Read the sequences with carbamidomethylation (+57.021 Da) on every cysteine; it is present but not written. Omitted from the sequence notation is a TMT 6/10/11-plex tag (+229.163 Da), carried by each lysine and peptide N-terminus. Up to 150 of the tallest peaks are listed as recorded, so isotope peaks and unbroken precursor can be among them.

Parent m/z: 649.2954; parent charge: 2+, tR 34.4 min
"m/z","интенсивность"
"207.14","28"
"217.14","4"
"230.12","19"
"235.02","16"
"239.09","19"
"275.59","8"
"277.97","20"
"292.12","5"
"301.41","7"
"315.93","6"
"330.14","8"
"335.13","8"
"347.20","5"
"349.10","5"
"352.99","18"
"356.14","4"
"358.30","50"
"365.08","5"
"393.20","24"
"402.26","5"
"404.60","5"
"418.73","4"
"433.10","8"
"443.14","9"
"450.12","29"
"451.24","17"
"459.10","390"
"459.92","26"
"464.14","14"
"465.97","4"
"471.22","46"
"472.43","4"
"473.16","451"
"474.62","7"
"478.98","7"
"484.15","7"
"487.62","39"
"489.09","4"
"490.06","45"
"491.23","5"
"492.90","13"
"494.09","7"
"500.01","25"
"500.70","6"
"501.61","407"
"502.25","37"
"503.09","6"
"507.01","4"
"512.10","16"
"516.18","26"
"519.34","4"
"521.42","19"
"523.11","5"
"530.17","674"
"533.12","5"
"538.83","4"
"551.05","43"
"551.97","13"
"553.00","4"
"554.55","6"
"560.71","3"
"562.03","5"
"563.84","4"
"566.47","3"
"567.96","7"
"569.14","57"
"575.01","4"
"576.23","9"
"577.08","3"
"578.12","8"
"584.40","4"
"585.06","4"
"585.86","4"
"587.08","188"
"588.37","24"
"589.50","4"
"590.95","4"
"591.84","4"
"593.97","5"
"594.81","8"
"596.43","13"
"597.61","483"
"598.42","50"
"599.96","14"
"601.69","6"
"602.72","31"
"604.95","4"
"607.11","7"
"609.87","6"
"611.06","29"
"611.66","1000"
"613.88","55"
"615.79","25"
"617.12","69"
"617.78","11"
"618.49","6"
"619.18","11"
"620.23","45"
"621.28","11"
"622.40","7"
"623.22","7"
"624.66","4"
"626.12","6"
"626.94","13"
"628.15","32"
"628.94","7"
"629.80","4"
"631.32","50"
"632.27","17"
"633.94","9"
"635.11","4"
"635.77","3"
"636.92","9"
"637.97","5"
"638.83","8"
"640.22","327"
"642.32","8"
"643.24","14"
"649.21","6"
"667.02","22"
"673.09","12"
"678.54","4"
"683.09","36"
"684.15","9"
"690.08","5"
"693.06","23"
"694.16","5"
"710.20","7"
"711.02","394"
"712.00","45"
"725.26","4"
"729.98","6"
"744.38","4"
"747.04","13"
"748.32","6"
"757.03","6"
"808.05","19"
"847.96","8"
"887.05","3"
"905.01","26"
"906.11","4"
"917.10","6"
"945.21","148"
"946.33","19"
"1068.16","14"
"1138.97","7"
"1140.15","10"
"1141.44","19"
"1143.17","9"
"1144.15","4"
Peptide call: YGTCPHGGYG (confidence 0.99)
PTMs: only the fixed ones
Monoisotopic mass: 1296.5760 Da
Share of listed intensity explained: 62%
Bonds covered: 8 of 9
Protein: Asparagine--tRNA ligase, cytoplasmic (Nars1, Q8BP47)
Position in protein: 519-528
Measured neutral mass: 1296.576 Da
Cleavage: one end was not made by the enzyme
Annotated peaks: 490.06 [y5] | 587.08 [y6] | 450.12 [b2] | 551.05 [b3] | 711.02 [b4] | 945.21 [b6] | 473.16 [b6^2] | 501.61 [b7^2] | 530.17 [b8^2] | 611.66 [b9^2] | 277.97 [y3-H2O] | 569.14 [y6-H2O] | 693.06 [b4-H2O] | 683.09 [a4] | 640.22 [precursor-H2O^2] | 491.23 [y5 iso1] | 551.97 [b3 iso1] | 694.16 [b4-H2O iso1] | 712.00 [b4 iso1] | 946.33 [b6 iso1]

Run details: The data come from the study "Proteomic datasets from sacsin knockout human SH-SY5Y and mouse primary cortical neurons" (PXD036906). organism=Mus musculus. Enzyme: trypsin. Fragmentation | CID. Expect fragment mass errors of up to 0.5 m/z.